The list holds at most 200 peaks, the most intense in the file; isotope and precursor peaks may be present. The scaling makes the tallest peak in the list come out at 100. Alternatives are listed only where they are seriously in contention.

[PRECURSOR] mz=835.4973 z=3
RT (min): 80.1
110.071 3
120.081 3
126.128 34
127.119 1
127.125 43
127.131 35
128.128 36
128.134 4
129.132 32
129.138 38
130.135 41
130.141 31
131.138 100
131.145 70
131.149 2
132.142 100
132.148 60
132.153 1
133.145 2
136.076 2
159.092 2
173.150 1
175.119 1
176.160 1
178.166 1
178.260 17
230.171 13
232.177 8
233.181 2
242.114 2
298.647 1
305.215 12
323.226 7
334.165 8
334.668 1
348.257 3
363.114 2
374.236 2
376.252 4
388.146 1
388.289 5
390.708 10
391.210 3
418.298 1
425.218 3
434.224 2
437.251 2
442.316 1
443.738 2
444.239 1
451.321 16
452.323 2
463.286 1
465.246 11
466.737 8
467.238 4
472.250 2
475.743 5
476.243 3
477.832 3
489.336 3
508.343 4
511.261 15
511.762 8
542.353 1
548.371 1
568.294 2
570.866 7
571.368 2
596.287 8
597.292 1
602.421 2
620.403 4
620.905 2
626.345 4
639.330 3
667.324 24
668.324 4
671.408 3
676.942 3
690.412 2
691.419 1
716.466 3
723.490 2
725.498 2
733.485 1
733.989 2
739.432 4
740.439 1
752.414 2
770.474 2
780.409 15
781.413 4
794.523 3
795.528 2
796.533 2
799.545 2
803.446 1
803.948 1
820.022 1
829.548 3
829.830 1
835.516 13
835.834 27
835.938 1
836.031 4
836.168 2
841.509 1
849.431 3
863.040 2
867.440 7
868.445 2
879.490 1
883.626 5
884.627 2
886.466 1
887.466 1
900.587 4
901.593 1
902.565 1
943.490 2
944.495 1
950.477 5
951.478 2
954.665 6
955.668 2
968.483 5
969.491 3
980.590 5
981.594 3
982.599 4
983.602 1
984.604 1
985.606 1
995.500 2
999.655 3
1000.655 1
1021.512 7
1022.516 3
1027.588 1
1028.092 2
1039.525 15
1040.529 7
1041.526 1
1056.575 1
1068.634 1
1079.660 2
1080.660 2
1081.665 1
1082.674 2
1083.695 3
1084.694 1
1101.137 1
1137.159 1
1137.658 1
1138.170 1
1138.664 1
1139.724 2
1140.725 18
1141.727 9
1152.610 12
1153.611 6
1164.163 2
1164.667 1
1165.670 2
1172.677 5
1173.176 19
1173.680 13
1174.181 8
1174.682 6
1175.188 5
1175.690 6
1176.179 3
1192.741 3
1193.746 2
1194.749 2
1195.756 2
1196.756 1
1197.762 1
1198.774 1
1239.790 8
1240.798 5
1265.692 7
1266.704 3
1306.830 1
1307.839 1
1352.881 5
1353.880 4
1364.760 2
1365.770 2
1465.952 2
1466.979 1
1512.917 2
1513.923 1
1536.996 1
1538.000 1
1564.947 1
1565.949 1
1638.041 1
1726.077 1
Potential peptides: {"(tmtpro)-C(cam)MALSTAILVGEAK(tmtpro)K(tmtpro)": "99%"}
Precursor mass error: +0.5 ppm | Explained intensity: 70% | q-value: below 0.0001 | Source protein: Methylmalonate-semialdehyde/malonate-semialdehyde dehydrogenase [acylating], mitochondrial (Aldh6a1, Q9EQ20) | Protein positions: 317-331 | Protein's organism: Mus musculus | Observed mass: 2503.470 Da | Order not shown by the fragments: none
Labelled peaks:
126.128  reporter ion
127.119  reporter ion
127.125  reporter ion
127.131  reporter ion
128.128  reporter ion
128.134  reporter ion
129.132  reporter ion
129.138  reporter ion
130.135  reporter ion
130.141  reporter ion
131.138  reporter ion
131.145  reporter ion
131.149  reporter ion
132.142  reporter ion
132.148  reporter ion
132.153  reporter ion
133.145  reporter ion
305.215  intact tag
437.251  a1
442.316  y2++
451.321  y1
452.323  y1 iso1
465.246  b1
477.832  y3++
542.353  y4++
568.294  a2
570.866  y5++
571.368  y5++ iso1
596.287  b2
597.292  b2 iso1
620.403  y6++
620.905  y6++ iso1
639.330  a3
667.324  b3
668.324  b3 iso1
676.942  y7++
690.412  int(GEAK(tmtpro))
691.419  int(GEAK(tmtpro)) iso1
733.485  y8++
733.989  y8++ iso1
752.414  a4
780.409  b4
781.413  b4 iso1
829.830  parent-NH3+++
849.431  b5-H2O
863.040  y11++
867.440  b5
868.445  b5 iso1
883.626  y2
884.627  y2 iso1
950.477  b6-H2O
951.478  b6-H2O iso1
954.665  y3
955.668  y3 iso1
968.483  b6
969.491  b6 iso1
1021.512  b7-H2O
1022.516  b7-H2O iso1
1027.588  b14++
1028.092  b14++ iso1
1039.525  b7
1040.529  b7 iso1
1041.526  b7 iso2
1083.695  y4
1084.694  y4 iso1
1140.725  y5
1141.727  y5 iso1
1152.610  b8
1153.611  b8 iso1
1239.790  y6
1240.798  y6 iso1
1265.692  b9
1266.704  b9 iso1
1352.881  y7
1353.880  y7 iso1
1364.760  b10
1365.770  b10 iso1
1465.952  y8
1536.996  y9
1538.000  y9 iso1
1638.041  y10

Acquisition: The sample originates from Mus musculus. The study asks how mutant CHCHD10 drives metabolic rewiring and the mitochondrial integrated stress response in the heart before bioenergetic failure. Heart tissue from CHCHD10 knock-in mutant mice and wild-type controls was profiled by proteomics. Experimental condition: material: heart. Proteins were cut into peptides with trypsin. Fragmentation by HCD; spectra measured on Orbitrap Fusion Lumos.